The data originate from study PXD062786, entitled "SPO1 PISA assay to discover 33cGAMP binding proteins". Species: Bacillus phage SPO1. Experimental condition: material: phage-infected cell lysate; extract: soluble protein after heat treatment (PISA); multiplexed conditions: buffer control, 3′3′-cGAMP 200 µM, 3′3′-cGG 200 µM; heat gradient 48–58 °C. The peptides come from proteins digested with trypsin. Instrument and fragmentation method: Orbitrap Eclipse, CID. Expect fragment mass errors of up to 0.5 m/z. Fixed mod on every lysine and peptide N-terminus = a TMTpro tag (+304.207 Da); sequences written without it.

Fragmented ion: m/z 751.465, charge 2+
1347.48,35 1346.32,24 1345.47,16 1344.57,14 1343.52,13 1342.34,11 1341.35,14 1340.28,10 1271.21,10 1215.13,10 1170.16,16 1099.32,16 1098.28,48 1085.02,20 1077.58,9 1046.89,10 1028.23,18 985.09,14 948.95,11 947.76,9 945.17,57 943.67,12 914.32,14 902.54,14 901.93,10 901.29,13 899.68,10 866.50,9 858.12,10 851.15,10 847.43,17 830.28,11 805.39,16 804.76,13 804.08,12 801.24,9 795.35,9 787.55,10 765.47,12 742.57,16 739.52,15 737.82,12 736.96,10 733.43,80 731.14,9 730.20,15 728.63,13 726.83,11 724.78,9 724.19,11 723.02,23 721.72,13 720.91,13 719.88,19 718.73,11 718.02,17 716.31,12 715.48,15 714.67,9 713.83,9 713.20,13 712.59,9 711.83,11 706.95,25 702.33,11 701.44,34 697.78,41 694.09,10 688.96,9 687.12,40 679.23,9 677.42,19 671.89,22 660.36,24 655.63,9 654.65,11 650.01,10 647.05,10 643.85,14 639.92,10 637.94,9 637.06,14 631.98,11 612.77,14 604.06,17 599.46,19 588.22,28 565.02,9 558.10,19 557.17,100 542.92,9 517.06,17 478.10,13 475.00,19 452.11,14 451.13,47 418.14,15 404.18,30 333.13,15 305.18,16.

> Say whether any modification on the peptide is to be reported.
No, nothing to report.

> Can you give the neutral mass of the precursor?
1500.915 Da; that is (m/z − 1.00728) times 2.

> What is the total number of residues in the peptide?
Peptide length = 11 residues.

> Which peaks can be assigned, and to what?
y5 at 557.17; y7 at 801.24; y8 at 914.32; y10 at 1098.28; b1 at 404.18; b2 at 517.06; b3 at 588.22; b4 at 701.44; b5 at 830.28; b6 at 945.17; parent-H2O++ at 742.57; y5 isotope at 558.10; b4 isotope at 702.33; y10 isotope at 1099.32

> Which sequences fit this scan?
1. VIAIEDGIIVR - near certain

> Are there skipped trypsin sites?
None.

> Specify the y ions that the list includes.
y5, y7, y8 and y10.

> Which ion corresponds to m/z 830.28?
At m/z 830.28 the ion is b5, which denotes the first 5 residues (VIAIE), charge 1+.